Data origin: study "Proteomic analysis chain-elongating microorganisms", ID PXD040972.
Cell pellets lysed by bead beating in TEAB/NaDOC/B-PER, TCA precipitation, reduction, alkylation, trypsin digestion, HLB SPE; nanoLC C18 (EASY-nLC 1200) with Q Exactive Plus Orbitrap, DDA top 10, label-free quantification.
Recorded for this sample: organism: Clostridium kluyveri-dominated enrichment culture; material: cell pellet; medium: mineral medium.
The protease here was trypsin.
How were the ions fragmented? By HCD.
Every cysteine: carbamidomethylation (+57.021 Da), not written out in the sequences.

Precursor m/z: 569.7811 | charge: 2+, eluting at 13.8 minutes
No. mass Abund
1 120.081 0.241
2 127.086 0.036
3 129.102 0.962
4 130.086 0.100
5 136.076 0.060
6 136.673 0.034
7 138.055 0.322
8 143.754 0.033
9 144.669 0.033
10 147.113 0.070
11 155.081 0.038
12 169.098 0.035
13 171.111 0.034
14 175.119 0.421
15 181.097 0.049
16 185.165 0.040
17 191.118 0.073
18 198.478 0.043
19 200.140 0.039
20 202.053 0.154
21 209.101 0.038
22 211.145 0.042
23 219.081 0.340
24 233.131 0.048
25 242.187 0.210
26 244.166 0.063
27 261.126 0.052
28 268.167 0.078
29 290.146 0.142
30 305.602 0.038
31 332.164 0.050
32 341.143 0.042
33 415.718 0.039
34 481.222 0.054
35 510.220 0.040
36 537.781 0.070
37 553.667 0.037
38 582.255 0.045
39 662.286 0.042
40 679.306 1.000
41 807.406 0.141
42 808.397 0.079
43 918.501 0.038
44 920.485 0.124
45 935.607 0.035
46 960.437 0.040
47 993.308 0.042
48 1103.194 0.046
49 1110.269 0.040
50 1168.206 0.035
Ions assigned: 175.12 = y1 +R, 290.15 = y2 +D, 582.26 = y4 +YE, 679.31 = y5 +P, 807.41 = y6 +K, 920.49 = y7 +L, 219.08 = b2 +AM(+15.99), 332.16 = b3 +L, 662.29 = y5-NH3, 155.08 = b2-CH4SO, 268.17 = b3-CH4SO, 537.78 = prec-CH4SO++, 233.13 = int. M(+15.99)L-CO, 242.19 = int. LK, 261.13 = int. M(+15.99)L, 136.08 = imm(Y)
Putative peptide: AM(+15.99)LKPYEDR
Probability correct: 99%
Mods: oxidation on M2; Chemical formula: C49H79N13O16S; Precursor error: -1.1 ppm; Bonds covered: 6 of 8; Residues the ladder does not order: A1-M2, Y6-E7